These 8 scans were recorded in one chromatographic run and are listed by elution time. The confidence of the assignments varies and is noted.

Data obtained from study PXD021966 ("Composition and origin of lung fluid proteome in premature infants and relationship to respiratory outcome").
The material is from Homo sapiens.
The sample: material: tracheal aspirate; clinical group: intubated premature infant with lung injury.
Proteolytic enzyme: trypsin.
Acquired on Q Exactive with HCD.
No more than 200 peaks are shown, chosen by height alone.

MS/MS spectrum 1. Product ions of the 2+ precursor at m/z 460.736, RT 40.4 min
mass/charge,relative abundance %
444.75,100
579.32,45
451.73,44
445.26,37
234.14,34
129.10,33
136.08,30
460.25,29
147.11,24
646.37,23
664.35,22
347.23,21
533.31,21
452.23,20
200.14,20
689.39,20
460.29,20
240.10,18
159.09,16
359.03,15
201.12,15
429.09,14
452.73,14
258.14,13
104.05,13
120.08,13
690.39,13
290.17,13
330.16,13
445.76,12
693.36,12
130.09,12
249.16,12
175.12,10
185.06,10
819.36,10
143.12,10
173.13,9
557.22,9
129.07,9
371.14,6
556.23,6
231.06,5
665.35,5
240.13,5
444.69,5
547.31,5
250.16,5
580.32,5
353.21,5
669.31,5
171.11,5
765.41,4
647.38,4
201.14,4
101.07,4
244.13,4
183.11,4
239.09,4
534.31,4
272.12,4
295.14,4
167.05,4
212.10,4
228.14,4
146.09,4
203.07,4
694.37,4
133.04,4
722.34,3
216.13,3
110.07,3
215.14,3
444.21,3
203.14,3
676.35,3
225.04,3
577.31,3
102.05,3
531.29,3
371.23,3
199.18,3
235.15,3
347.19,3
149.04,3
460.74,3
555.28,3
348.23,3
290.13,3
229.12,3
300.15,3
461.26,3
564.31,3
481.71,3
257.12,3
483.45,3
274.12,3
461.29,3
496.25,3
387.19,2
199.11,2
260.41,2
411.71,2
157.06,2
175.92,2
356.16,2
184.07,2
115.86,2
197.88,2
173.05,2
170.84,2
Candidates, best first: {"QQMWISK": "99%"}
PTMs: none
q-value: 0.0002
Precursor neutral mass: 919.457 Da
Peptide ends: one end was not made by the enzyme
Order not shown by the fragments: none
Annotated peaks: 147.11: y1; 234.14: y2; 347.23: y3; 533.31: y4; 664.35: y5; 257.12: b2; 129.10: y1-H2O; 130.09: y1-NH3; 216.13: y2-H2O; 240.10: b2-NH3; 371.14: b3-NH3; 556.23: b4-H2O; 669.31: b5-H2O; 101.07: a1; 451.73: prec-H2O^2; 104.05: immonium M; 159.09: immonium W; 235.15: y2+i; 348.23: y3+i; 452.23: prec-H2O^2+i; 452.73: prec-H2O^2+2i; 534.31: y4+i; 665.35: y5+i

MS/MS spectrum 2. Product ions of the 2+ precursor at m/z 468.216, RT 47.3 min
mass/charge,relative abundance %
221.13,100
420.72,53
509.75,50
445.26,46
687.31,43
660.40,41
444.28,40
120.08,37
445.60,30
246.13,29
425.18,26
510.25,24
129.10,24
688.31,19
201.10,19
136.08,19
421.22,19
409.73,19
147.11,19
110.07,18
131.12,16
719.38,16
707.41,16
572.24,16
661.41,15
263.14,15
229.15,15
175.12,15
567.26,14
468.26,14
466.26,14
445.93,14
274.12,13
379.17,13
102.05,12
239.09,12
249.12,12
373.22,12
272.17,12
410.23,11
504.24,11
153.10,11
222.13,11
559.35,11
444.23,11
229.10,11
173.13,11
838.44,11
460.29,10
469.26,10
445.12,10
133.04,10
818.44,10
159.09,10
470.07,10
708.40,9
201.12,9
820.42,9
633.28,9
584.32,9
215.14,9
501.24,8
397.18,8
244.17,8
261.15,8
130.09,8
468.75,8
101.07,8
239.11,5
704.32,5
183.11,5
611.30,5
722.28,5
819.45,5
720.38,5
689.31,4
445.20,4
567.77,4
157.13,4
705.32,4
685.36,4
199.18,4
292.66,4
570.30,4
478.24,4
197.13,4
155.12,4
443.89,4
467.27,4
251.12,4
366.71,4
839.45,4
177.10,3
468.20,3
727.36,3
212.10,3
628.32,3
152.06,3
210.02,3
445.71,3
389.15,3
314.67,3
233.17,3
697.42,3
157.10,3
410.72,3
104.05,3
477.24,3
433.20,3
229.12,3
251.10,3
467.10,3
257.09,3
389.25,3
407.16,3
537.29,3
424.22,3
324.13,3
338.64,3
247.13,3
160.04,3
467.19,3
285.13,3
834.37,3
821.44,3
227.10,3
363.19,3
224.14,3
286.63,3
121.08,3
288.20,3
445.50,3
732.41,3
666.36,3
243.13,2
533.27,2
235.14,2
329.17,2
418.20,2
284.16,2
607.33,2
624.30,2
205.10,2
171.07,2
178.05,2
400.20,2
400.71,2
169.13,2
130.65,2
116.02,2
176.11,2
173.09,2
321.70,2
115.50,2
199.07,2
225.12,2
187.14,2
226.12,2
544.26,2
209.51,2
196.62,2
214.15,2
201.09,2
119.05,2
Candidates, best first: unknown
Precursor neutral mass: 934.417 Da

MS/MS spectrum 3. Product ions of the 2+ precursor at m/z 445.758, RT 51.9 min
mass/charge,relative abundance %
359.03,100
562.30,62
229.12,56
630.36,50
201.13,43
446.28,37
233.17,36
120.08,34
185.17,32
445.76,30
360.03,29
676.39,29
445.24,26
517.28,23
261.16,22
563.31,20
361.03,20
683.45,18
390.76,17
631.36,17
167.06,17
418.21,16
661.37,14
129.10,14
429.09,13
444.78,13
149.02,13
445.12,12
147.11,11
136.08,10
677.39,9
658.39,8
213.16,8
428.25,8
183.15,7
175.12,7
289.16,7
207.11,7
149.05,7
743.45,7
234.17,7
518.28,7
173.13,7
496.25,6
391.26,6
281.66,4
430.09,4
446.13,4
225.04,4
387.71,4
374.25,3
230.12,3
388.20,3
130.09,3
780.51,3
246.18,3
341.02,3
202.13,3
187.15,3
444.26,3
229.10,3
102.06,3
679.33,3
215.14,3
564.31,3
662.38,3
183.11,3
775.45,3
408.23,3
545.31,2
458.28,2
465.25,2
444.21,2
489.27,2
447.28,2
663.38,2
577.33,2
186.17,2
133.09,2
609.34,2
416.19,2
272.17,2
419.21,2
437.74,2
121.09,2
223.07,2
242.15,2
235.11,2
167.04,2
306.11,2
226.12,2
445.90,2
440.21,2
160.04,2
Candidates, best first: {"FLLVEGGR": "99%"}
PTMs: none
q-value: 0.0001
Protein match: Alkaline phosphatase, tissue-nonspecific isozyme (ALPL, P05186)
Taxon: Homo sapiens
Precursor neutral mass: 889.501 Da
Peptide ends: one end was not made by the enzyme
Order not shown by the fragments: none
Annotated peaks: 175.12: y1; 289.16: y3; 418.21: y4; 517.28: y5; 630.36: y6; 743.45: y7; 261.16: b2; 374.25: b3; 233.17: a2; 445.76: prec^2; 102.06: immonium E; 120.08: immonium F; 121.09: immonium F+i; 234.17: a2+i; 419.21: y4+i; 518.28: y5+i; 631.36: y6+i

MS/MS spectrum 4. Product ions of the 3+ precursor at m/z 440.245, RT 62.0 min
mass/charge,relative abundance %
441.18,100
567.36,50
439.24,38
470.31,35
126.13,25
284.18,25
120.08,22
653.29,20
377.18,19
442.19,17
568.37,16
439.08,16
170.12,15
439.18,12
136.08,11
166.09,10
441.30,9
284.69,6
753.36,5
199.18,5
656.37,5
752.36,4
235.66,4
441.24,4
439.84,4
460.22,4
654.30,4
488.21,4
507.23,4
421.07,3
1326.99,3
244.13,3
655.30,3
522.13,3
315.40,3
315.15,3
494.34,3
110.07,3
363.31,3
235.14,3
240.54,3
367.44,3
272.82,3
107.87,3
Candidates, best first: {"KDFDFVPPVVR": "75%"}
Precursor neutral mass: 1317.713 Da
Annotated peaks: 470.31: y4; 235.66: y4^2; 567.36: y5; 284.18: y5^2; 244.13: b2; 653.29: b5; 752.36: b6; 488.21: b4-H2O; 120.08: immonium F; 284.69: y5^2+i; 568.37: y5+i; 654.30: b5+i; 655.30: b5+2i

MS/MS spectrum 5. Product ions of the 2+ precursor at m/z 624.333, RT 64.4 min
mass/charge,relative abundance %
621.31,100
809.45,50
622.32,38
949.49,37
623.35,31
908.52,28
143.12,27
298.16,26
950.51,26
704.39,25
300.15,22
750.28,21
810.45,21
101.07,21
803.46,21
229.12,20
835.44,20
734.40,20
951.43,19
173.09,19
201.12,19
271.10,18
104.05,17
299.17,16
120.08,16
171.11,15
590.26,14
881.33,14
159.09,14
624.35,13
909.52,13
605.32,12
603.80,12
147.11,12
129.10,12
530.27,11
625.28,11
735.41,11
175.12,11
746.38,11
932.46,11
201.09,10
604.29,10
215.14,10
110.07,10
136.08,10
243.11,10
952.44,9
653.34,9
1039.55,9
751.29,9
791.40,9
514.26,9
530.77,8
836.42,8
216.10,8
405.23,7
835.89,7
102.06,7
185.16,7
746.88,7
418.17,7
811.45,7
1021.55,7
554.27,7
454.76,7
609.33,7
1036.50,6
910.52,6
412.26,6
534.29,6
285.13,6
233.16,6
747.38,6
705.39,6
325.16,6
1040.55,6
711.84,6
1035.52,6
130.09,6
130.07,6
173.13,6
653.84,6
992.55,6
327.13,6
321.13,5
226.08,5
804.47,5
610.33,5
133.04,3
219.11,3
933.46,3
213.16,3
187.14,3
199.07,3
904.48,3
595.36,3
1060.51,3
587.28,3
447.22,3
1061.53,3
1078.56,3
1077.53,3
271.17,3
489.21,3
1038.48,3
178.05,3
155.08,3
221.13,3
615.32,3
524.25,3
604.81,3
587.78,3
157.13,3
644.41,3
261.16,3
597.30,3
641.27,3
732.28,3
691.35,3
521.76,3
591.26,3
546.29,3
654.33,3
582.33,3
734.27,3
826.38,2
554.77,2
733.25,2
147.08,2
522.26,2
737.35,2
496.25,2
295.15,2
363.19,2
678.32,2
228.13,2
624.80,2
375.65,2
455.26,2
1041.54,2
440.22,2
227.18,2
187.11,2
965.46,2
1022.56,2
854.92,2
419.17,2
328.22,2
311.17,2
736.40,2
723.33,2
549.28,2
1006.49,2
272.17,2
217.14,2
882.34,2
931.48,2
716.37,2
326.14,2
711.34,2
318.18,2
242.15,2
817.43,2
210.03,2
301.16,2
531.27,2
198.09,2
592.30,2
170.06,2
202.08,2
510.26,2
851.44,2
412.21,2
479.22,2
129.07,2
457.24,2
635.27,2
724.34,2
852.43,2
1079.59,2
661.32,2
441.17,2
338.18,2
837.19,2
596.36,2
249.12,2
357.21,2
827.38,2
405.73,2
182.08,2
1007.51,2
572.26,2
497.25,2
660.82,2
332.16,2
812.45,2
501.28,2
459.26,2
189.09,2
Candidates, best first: {"GLQNTIPWYR": "99%"}
PTMs: none
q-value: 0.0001
Protein match: IgGFc-binding protein (FCGBP, Q9Y6R7)
Taxon: Homo sapiens
Precursor neutral mass: 1246.651 Da
Peptide ends: one end was not made by the enzyme
Order not shown by the fragments: G1-L2
Annotated peaks: 175.12: y1; 338.18: y2; 524.25: y3; 621.31: y4; 734.40: y5; 835.44: y6; 949.49: y7; 1077.53: y8; 171.11: b2; 299.17: b3; 514.26: b5; 604.29: y4-NH3; 817.43: y6-H2O; 931.48: y7-H2O; 932.46: y7-NH3; 1060.51: y8-NH3; 530.27: y8-H2O^2; 496.25: b5-H2O; 609.33: b6-H2O; 143.12: a2; 271.17: a3; 615.32: prec-H2O^2; 101.07: immonium Q; 136.08: immonium Y; 159.09: immonium W; 497.25: b5-H2O+i; 530.77: y8-H2O^2+i; 531.27: y8-H2O^2+2i; 610.33: b6-H2O+i; 622.32: y4+i; 933.46: y7-NH3+i

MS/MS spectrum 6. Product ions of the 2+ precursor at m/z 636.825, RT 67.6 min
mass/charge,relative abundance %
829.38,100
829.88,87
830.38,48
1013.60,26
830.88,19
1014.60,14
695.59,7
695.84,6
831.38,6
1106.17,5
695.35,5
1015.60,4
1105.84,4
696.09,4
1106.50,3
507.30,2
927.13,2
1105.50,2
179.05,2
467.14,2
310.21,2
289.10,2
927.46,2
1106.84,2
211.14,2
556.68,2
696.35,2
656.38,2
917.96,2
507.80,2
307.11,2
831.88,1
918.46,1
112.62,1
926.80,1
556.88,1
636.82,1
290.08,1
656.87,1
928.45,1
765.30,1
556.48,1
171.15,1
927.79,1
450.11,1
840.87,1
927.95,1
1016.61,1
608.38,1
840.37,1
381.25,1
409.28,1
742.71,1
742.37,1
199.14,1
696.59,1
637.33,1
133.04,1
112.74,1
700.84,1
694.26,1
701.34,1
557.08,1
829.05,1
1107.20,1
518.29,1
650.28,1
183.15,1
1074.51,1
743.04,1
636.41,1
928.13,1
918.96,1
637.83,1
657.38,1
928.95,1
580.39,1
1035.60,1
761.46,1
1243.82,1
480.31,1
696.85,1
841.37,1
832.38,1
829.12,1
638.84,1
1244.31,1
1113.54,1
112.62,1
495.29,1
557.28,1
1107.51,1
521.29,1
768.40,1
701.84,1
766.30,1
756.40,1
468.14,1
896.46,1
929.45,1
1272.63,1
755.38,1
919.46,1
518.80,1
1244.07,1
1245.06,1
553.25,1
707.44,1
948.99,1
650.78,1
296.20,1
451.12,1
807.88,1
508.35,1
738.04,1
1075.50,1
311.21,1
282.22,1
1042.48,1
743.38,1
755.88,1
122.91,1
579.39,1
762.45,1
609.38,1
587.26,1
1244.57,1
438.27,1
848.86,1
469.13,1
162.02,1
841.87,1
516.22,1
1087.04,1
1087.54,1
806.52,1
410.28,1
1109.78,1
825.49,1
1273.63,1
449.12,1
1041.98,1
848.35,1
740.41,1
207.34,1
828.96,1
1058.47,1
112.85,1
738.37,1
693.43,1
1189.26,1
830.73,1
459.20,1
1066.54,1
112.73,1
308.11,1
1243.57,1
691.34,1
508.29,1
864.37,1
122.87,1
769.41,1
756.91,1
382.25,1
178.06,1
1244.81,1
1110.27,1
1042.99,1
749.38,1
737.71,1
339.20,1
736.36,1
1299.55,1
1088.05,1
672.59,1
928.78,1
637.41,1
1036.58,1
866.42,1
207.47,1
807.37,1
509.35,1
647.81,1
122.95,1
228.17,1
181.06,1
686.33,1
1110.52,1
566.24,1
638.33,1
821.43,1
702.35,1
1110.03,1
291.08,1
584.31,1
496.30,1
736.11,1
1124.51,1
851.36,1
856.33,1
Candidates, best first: {"VVPLVAGGIC[+57.0215]QC[+57.0215]": "90%"}
PTMs: carbamidomethylation on C10 and carbamidomethylation on C12
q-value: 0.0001
Protein match: Pulmonary surfactant-associated protein B (SFTPB, P07988)
Taxon: Homo sapiens
Precursor neutral mass: 1271.635 Da
Peptide ends: one end was not made by the enzyme
Order not shown by the fragments: none
Annotated peaks: 179.05: y1; 307.11: y2; 467.14: y3; 694.26: y6; 765.30: y7; 864.37: y8; 1074.51: y10; 199.14: b2; 296.20: b3; 409.28: b4; 508.35: b5; 579.39: b6; 693.43: b8; 806.52: b9; 289.10: y2-H2O; 290.08: y2-NH3; 449.12: y3-H2O; 450.11: y3-NH3; 171.15: a2; 636.82: prec^2; 133.04: immonium C(cam); 291.08: y2-NH3+i; 308.11: y2+i; 410.28: b4+i; 451.12: y3-NH3+i; 468.14: y3+i; 509.35: b5+i; 637.33: prec^2+i; 637.83: prec^2+2i; 638.33: prec^2+3i; 766.30: y7+i; 1075.50: y10+i

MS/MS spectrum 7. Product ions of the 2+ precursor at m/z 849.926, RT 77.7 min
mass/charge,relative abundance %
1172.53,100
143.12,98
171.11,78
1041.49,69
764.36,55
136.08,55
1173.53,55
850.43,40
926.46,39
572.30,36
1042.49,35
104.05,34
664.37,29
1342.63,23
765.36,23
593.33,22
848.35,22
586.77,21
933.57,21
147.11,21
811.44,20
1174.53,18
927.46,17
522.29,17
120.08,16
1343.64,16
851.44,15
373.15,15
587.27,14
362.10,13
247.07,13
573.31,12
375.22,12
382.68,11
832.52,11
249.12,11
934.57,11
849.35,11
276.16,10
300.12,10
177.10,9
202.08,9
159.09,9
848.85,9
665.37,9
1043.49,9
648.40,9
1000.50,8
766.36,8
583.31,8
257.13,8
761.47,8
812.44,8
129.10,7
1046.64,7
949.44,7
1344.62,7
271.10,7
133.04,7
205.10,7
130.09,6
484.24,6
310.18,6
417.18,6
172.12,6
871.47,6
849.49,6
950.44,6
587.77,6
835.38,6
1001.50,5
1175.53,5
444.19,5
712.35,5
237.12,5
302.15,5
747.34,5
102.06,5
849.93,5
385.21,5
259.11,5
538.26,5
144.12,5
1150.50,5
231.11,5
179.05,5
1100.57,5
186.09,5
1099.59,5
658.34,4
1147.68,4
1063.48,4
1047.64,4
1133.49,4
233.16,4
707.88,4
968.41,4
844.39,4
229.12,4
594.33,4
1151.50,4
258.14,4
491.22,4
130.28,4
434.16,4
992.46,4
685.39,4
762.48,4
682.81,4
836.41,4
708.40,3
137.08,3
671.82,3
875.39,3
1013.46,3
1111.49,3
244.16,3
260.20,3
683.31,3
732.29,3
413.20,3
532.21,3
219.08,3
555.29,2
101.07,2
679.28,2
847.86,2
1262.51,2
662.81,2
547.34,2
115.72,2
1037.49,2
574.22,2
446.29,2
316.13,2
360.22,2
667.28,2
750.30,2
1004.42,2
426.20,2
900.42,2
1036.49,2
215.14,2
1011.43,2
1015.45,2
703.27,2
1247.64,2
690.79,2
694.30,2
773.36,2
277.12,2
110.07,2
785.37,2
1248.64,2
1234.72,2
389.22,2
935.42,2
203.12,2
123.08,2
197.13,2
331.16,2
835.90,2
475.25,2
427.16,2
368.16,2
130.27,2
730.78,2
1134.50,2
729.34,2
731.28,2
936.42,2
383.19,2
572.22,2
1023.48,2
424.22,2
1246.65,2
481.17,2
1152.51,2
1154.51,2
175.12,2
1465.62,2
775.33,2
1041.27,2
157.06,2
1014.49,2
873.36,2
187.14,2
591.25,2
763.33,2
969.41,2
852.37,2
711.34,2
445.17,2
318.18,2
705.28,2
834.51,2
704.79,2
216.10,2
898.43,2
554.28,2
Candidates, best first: {"C[+57.0215]C[+57.0215]GSSTLTALTTSVLK": "85%"}
PTMs: carbamidomethylation on C1 and carbamidomethylation on C2
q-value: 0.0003
Protein match: CD81 antigen (CD81, P60033)
Taxon: Homo sapiens
Precursor neutral mass: 1697.837 Da
Peptide ends: one end was not made by the enzyme
Order not shown by the fragments: C1-S4, S13-V14
Annotated peaks: 147.11: y1; 260.20: y2; 446.29: y4; 547.34: y5; 648.40: y6; 761.47: y7; 832.52: y8; 933.57: y9; 1046.64: y10; 1147.68: y11; 1234.72: y12; 129.10: y1-H2O; 130.09: y1-NH3; 133.04: a1; 762.48: y7+i; 934.57: y9+i; 1047.64: y10+i

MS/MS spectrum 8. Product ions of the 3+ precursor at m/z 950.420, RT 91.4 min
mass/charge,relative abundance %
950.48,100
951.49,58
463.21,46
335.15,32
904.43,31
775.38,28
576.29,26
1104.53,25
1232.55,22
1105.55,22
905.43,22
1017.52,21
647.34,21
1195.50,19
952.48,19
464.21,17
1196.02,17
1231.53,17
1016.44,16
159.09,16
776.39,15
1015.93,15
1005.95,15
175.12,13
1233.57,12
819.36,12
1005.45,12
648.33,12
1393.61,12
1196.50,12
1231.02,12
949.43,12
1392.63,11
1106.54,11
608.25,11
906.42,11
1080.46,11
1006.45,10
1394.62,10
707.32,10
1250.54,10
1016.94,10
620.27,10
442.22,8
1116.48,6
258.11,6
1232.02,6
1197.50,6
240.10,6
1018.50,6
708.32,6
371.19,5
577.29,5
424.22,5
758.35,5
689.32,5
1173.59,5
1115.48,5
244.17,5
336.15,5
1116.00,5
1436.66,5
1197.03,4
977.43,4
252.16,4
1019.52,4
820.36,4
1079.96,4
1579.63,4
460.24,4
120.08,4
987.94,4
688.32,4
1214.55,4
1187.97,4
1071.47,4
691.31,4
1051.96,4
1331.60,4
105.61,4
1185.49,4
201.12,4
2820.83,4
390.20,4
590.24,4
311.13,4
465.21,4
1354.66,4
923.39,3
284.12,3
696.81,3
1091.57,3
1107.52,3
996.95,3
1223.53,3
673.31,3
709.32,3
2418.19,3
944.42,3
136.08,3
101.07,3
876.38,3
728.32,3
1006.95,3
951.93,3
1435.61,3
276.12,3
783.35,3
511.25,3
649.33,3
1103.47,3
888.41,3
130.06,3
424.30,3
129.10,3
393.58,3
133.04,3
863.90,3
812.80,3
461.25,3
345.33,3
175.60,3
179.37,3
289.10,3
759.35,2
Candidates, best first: {"GGDVASMYTPNAQYC[+57.0215]QMRC[+57.0215]TFHPR at M+2": "25%"}
Precursor neutral mass: 2848.238 Da (M+2 peak)
Annotated peaks: 175.12: y1; 1104.53: y8; 1392.63: y10; 696.81: y10^2; 1115.48: y17^2; 1015.93: b18^2; 1214.55: y9-H2O; 311.13: b4-H2O; 101.07: immonium Q; 120.08: immonium F; 133.04: immonium C(cam); 136.08: immonium Y; 1016.44: b18^2+i; 1016.94: b18^2+2i